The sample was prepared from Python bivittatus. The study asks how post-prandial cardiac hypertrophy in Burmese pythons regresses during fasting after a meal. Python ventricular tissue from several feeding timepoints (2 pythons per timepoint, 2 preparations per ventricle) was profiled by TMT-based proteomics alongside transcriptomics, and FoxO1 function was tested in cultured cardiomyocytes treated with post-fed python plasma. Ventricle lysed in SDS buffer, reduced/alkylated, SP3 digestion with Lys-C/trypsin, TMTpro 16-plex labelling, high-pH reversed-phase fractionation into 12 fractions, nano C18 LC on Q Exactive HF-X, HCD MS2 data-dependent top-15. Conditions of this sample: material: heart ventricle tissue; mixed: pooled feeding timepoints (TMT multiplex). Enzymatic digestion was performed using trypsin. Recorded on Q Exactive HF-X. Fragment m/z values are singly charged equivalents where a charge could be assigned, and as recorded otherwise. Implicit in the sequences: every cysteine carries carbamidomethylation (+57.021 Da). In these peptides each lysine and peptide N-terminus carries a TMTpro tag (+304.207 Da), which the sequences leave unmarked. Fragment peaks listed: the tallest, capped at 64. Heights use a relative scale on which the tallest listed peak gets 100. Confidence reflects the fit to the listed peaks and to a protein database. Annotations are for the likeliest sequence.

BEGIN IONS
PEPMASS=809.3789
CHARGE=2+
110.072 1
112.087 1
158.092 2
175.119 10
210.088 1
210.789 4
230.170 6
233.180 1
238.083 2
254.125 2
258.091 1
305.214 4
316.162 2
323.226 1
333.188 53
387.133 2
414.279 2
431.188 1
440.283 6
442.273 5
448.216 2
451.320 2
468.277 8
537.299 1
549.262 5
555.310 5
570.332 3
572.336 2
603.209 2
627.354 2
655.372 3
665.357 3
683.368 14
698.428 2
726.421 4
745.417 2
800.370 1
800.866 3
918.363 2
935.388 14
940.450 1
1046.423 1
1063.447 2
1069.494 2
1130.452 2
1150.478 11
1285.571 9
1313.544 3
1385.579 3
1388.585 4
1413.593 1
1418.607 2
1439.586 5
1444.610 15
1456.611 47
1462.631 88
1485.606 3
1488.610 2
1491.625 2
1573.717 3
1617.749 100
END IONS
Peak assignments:
mz,ion
1617.75,p
333.19,y3
683.37,b3
935.39,y8
1150.48,y10
175.12,y1
1285.57,b8
468.28,b1
440.28,a1
549.26,y5
555.31,b2
305.21,whole tag
655.37,a3
800.87,p-NH3++
665.36,b3-H2O
158.09,y1-NH3
1069.49,b6
603.21,int PCETD
1063.45,y9
448.22,y4
918.36,y8-NH3
387.13,int PCE
316.16,y3-NH3
1046.42,y9-NH3
800.37,p-H2O++
940.45,b5
537.30,b2-H2O
431.19,y4-NH3
112.09,R-NH3 immonium
Proposed sequence: YSQPCETDGTR
Conf.: firm
Chemical formula: C60[13C]7H105N17[15N]2O25S | Calculated monoisotopic mass: 1616.7425 Da | Precursor error: +0.4 ppm | Explained intensity: 55% | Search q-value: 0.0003 | From protein: Poly [ADP-ribose] polymerase (LOC103049367, A0A9F3W061) | Residues: 492-502 | Precursor neutral mass: 1616.743 Da | Residues whose order the peaks leave open: P4-C5, G9-T10